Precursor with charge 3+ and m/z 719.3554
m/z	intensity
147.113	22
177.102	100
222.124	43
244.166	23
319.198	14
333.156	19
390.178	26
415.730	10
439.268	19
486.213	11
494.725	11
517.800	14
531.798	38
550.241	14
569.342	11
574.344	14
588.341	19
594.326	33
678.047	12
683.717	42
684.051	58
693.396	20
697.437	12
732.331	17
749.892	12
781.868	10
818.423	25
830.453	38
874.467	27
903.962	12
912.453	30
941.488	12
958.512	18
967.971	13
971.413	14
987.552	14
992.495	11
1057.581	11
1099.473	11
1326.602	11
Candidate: [+57.0215]-FQGMHGQQQVQHVFQTAK
Confidence: 0.65
Not ruled out: anything else 0.35
Neutral mass: 2155.044 Da
Interpreted peaks: 147.113 y1, 177.102 a1, 319.198 y3, 333.156 b2, 390.178 b3, 415.730 y7++, 486.213 b8++, 550.241 b9++, 594.326 y5, 693.396 y6, 732.331 b12++, 749.892 y13++, 781.868 b13++, 818.423 y14++, 830.453 y7, 912.453 y16++, 941.488 y8-NH3, 958.512 y8, 967.971 y17-NH3++, 971.413 b8, 1057.581 y9, 1099.473 b9, 1326.602 b11

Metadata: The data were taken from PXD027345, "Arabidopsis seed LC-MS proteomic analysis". This sample is of Arabidopsis thaliana origin. Conditions of this sample: strain: Columbia-0; material: germinating seeds; genotype: wild type; extract: total protein, chloroform/methanol precipitation, tryptic digest. The digestion used trypsin. Spectra from Q Exactive HF, fragmentation method HCD.